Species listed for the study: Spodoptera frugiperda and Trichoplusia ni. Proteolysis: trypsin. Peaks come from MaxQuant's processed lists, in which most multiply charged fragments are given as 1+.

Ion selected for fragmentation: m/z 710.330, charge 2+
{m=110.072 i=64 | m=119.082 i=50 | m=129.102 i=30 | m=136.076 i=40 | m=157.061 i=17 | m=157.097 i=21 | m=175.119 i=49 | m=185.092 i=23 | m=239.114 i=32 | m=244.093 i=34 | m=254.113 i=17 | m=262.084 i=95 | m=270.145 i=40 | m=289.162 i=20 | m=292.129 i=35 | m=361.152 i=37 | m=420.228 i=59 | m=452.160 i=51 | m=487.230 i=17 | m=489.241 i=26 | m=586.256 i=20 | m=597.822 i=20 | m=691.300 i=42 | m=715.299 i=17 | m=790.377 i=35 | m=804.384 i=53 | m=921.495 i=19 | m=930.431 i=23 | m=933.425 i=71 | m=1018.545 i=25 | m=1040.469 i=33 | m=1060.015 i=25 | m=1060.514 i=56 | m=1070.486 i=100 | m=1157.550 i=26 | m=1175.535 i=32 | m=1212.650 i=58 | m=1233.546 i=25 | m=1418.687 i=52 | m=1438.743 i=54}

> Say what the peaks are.
y1 +R	175.12
y2 +N	289.16
y4 +AE	489.24
y6 +SD	691.30
y7 +I	804.38
y8 +E	933.43
y9 +H	1070.49
y10 +Y	1233.55
b4	487.23
y5-H2O	586.26
imm(H)	110.07
imm(Y)	136.08

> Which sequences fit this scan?
VSYHEISDAENR, 99%

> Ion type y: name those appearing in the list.
y1, y2, y4, y6, y7, y8, y9 and y10.

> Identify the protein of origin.
Muscle-specific protein 300 kDa isoform X1 (LOC118265080, A0A9R0F4L3, Spodoptera frugiperda), residues 9910 to 9921; it is shared, with other genes numbering 1.